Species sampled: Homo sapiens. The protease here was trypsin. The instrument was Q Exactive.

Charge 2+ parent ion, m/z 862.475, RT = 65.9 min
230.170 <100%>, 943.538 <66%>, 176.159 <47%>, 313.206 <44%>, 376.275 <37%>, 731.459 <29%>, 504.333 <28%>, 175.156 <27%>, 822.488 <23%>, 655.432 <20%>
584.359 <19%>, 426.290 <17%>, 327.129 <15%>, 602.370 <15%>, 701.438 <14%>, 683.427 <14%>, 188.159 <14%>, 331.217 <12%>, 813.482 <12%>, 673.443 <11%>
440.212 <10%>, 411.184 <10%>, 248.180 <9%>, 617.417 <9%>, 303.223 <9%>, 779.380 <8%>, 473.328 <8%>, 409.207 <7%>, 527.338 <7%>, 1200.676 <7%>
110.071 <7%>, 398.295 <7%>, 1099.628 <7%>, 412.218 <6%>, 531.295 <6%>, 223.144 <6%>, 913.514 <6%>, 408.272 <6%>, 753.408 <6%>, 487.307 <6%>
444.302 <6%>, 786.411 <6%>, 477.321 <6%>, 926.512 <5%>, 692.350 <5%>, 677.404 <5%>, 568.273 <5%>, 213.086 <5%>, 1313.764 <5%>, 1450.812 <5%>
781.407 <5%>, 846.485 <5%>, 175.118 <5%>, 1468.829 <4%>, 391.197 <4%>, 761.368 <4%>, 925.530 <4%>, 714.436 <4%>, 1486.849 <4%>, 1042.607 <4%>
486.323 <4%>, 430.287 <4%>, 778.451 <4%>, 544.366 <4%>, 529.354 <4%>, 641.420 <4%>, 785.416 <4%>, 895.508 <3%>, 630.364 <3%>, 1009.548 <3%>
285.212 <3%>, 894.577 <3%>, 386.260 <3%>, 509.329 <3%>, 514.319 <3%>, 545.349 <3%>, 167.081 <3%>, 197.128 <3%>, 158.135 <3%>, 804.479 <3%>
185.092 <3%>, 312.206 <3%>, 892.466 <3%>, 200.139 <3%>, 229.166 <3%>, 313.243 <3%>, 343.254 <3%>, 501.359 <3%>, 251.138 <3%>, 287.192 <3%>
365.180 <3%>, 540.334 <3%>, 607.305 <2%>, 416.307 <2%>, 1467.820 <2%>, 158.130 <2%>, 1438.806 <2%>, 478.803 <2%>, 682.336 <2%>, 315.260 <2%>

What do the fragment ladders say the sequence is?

Precursor: m/z 862.475; charge: 2+; neutral mass: 1722.935 Da.

y series read C-terminus first; origin at water plus a proton (19.018):
y1 376.275: +357.257 = K(+229.16)
y2 504.333: +128.058 = Q
y3 617.417: +113.084 = L/I
y4 731.459: +114.042 = N
y5 846.485: +115.026 = D
y6 943.538: +97.053 = P
y7 1042.607: +99.069 = V
y8 1099.628: +57.021 = G
y9 1200.676: +101.048 = T
y10 1313.764: +113.088 = L/I
Remaining mass between the last y ion and MH+: 410.18 = T(+79.97) with the terminal +229.16

Reading the b ions from the N-terminus, with a proton (1.007) as the start:
b1 411.184: +410.177 = T(+79.97) with the terminal +229.16
b ion 682.336: +271.152 = a gap of unknown composition
b ion 781.407: +99.071 = V

The peptide comes out as (tmt)-T(ph)ITGVPDNIQK(tmt), calculated mass 1722.932 Da. The mass differences alone cannot distinguish L from I.

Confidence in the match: very high
Ions assigned:
- tag ion, 230.170
- int. PDN, 327.129
- y1, 376.275
- b1, 411.184
- b2-H3PO4, 426.290
- int. PDNI, 440.212
- y2-H2O, 486.323
- y2-NH3, 487.307
- y2, 504.333
- b3-H3PO4, 527.338
- int. PDNIQ, 568.273
- b4-H3PO4, 584.359
- b3-H2O, 607.305
- y3, 617.417
- b4, 682.336
- b5-H3PO4, 683.427
- y4-NH3, 714.436
- y4, 731.459
- a5, 753.408
- b5, 781.407
- precursor-H3PO4^2, 813.482
- y5, 846.485
- b7-H3PO4, 895.508
- y6-H2O, 925.530
- y6-NH3, 926.512
- y6, 943.538
- b8-H3PO4, 1009.548
- y7, 1042.607
- y8, 1099.628
- y9, 1200.676
- y10, 1313.764